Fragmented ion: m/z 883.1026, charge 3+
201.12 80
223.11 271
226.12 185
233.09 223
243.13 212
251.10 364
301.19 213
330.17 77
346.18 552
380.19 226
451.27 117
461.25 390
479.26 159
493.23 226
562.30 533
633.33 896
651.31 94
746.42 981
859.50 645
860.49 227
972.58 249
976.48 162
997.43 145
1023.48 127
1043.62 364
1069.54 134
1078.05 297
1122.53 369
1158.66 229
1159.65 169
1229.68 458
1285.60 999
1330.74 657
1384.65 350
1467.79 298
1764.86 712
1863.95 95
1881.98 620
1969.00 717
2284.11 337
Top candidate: YSLEWSPDTTHTADAIILATGASAR
Chance of being right: 99%
PTMs: none
Molecular formula: C116H179N31O40
Monoisotopic mass: 2646.2926 Da
Cleavages seen: 17 of 24
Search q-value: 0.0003
Protein: Thioredoxin reductase (BJF96_g856, A0A2J8EZ65)
Position in protein: 98-122
Species: Verticillium dahliae
Measured neutral mass: 2646.286 Da
Annotated peaks: 201.12 (internal SL), 223.11 (a2), 233.09 (b2-H2O), 243.13 (internal LE), 251.10 (b2), 330.17 (internal SLE), 346.18 (b3-H2O), 461.25 (y5), 493.23 (b4), 562.30 (y6), 633.33 (y7), 746.42 (y8), 859.50 (y9), 972.58 (y10), 976.48 (y20-NH3 2+), 1043.62 (y11), 1069.54 (y21-NH3 2+), 1078.05 (y21 2+), 1122.53 (b21 2+), 1158.66 (y12), 1229.68 (y13), 1330.74 (y14), 1467.79 (y15), 1863.95 (y19-H2O), 1881.98 (y19), 1969.00 (y20), 2284.11 (y22)

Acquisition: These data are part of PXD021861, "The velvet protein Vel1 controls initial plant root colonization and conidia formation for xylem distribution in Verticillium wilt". organism=Verticillium dahliae JR2. Protease: trypsin. Mass spectrometer used: Q Exactive HF. The peak lists were processed by MaxQuant, which moves fragments of known charge to their 1+ m/z.